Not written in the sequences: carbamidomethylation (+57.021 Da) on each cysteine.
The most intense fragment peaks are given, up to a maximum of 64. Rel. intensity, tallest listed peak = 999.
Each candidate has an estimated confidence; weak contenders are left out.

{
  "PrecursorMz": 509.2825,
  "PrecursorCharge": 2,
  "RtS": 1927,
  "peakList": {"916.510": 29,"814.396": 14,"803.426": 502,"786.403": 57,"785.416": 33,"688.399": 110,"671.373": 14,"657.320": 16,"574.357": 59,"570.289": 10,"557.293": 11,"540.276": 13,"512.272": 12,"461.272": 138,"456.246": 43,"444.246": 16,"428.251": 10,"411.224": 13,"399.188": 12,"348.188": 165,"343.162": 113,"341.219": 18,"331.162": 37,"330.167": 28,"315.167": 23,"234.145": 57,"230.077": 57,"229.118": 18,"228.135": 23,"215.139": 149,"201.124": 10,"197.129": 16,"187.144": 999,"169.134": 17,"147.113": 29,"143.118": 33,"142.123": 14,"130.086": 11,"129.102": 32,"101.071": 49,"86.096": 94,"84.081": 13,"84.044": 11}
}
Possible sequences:
1. TLDNLLNSK (confidence 0.99)
Modifications: none
Elemental formula: C43H76N12O16
Error: +0.2 ppm
Matched intensity: 93%
Cleavages seen: 8 of 8
Specificity: one end was not made by the enzyme
Residues the ladder does not order: none
Ion assignments: 84.08 (imm. K-NH3), 86.10 (imm. L/I), 129.10 (y1-H2O), 130.09 (y1-NH3), 147.11 (y1), 187.14 (a2), 197.13 (b2-H2O), 201.12 (LD-CO internal), 215.14 (b2), 228.14 (NL internal), 229.12 (LD internal), 230.08 (DN internal), 234.15 (y2), 315.17 (LNS internal), 330.17 (b3), 331.16 (y3-NH3), 341.22 (NLL internal), 343.16 (LDN internal), 348.19 (y3), 428.25 (LLNS internal), 444.25 (y4-NH3), 456.25 (LDNL internal), 461.27 (y4), 557.29 (b5), 574.36 (y5), 671.37 (y6-NH3), 688.40 (y6), 785.42 (y7-H2O), 786.40 (y7-NH3), 803.43 (y7), 916.51 (y8)

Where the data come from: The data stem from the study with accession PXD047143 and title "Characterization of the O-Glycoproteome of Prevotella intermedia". This sample is of Prevotella intermedia ATCC 25611 = DSM 20706 origin. Conditions of this sample: strain: ATCC 25611. The peptides come from proteins digested with trypsin. For these measurements the instrument was Orbitrap Fusion Lumos.